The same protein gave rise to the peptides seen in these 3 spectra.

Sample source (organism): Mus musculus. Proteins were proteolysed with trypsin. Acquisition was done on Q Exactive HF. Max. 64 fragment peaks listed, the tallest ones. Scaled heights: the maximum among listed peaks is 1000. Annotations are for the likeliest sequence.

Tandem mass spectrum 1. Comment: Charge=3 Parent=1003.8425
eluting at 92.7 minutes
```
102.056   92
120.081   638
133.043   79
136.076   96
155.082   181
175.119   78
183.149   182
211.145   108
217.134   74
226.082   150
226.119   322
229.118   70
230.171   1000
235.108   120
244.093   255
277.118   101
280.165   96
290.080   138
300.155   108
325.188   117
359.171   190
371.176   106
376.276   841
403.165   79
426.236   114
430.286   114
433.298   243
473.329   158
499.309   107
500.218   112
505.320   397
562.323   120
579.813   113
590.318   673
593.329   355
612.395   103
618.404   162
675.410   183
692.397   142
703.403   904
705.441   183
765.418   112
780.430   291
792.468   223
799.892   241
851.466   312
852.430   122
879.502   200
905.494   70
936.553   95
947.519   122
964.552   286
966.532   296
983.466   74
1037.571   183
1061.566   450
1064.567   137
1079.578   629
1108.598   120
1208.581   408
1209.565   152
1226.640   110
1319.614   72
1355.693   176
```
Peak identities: 376.28 y1 +K[TMT6plex]; 433.30 y2 +G; 593.33 y3 +C[Carbamidomethyl]; 692.40 y4 +V; 852.43 y5 +C[Carbamidomethyl]; 983.47 y6 +M; 1208.58 y9 +PGA; 430.29 b2 +[TMT6plex]-SL; 590.32 b3 +C[Carbamidomethyl]; 703.40 b4 +I; 947.52 b6 +PF; 1061.57 b7 +N; 1319.61 y10-NH3; 562.32 a3; 675.41 a4; 226.12 int PGA; 325.19 int NPL; 359.17 int PFN; 371.18 int C[Carbamidomethyl]IP; 403.17 int LC[Carbamidomethyl]E; 500.22 int PLC[Carbamidomethyl]E; 102.06 E immonium; 120.08 F immonium; 133.04 C(cam) immonium; 230.17 cleaved tag
Call: [TMT6plex]-SLC[Carbamidomethyl]IPFNPLC[Carbamidomethyl]ELQPGAMC[Carbamidomethyl]VC[Carbamidomethyl]GK[TMT6plex], probability 99%

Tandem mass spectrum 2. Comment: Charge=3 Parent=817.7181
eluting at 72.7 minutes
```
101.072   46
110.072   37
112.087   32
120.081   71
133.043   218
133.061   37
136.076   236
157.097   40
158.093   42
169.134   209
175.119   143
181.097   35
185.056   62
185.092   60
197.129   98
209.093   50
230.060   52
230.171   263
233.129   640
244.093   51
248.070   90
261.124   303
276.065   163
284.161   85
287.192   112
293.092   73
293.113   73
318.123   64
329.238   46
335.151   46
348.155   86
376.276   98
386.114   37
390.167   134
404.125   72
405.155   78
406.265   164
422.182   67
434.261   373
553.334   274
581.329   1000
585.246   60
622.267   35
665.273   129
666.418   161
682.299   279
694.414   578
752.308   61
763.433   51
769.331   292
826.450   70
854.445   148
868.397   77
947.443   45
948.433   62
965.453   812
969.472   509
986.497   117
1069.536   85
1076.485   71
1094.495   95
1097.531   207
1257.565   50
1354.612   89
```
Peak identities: 175.12 y1 +R; 335.15 y2 +C[Carbamidomethyl]; 422.18 y3 +S; 585.25 y4 +Y; 682.30 y5 +P; 769.33 y6 +S; 868.40 y7 +V; 965.45 y8 +P; 1094.50 y9 +E; 1257.57 y10 +Y; 1354.61 y11 +P; 287.19 b1 +[TMT6plex]-G; 434.26 b2 +F; 581.33 b3 +F; 694.41 b4 +I; 854.45 b5 +C[Carbamidomethyl]; 969.47 b6 +D; 1097.53 b7 +Q; 158.09 y1-NH3; 318.12 y2-NH3; 405.16 y3-NH3; 665.27 y5-NH3; 752.31 y6-NH3; 947.44 y8-H2O; 948.43 y8-NH3; 1076.49 y9-H2O; 406.27 a2; 553.33 a3; 666.42 a4; 826.45 a5; 1069.54 a7; 157.10 int SP-CO; 169.13 int PV-CO; 185.09 int SP; 197.13 int PV; 230.06 int SC[Carbamidomethyl]-H2O; 233.13 int PY-CO; 244.09 int DQ; 248.07 int SC[Carbamidomethyl]; 261.12 int PY; 276.07 int C[Carbamidomethyl]D; 284.16 int PVS; 293.11 int YE; 348.16 int SPY; 390.17 int PYE; 404.13 int C[Carbamidomethyl]DQ; 101.07 Q immonium; 112.09 R-NH3 immonium; 120.08 F immonium; 133.04 C(cam) immonium; 136.08 Y immonium; 230.17 cleaved tag
Call: [TMT6plex]-GFFIC[Carbamidomethyl]DQPYEPVSPYSC[Carbamidomethyl]R, probability 99%

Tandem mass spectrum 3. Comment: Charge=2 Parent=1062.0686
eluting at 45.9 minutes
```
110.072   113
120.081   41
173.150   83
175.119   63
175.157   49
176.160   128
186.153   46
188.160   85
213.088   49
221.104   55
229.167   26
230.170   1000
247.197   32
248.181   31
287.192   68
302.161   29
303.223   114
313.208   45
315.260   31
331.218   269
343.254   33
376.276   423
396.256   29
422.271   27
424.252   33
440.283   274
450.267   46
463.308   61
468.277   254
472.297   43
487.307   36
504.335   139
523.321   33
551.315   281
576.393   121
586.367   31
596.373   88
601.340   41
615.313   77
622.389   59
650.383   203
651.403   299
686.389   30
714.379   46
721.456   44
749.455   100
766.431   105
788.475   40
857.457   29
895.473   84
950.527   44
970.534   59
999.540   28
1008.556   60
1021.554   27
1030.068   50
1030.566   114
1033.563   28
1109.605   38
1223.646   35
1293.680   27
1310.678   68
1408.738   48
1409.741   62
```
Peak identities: 376.28 y1 +K[TMT6plex]; 504.34 y2 +Q; 651.40 y3 +F; 766.43 y4 +D; 895.47 y5 +E; 1008.56 y6 +L; 1109.61 y7 +T; 1223.65 y8 +N; 1310.68 y9 +S; 1409.74 y10 +V; 331.22 b1 +[TMT6plex]-T; 468.28 b2 +H; 615.31 b3 +M[Oxidation]; 714.38 b4 +V; 487.31 y2-NH3; 450.27 b2-H2O; 551.32 b3-CH4SO; 650.38 b4-CH4SO; 749.46 b5-CH4SO; 950.53 b7-CH4SO; 1408.74 b11-CH4SO; 303.22 a1; 440.28 a2; 686.39 a4; 1030.07 precursor-CH4SO++; 110.07 H immonium; 120.08 F immonium; 230.17 cleaved tag; 1030.57 precursor-CH4SO++ 13C
Call: [TMT6plex]-THM[Oxidation]VVSNTLEDFQK[TMT6plex], probability 99%

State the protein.
Bifunctional glutamate/proline--tRNA ligase (Eprs1, Q8CGC7).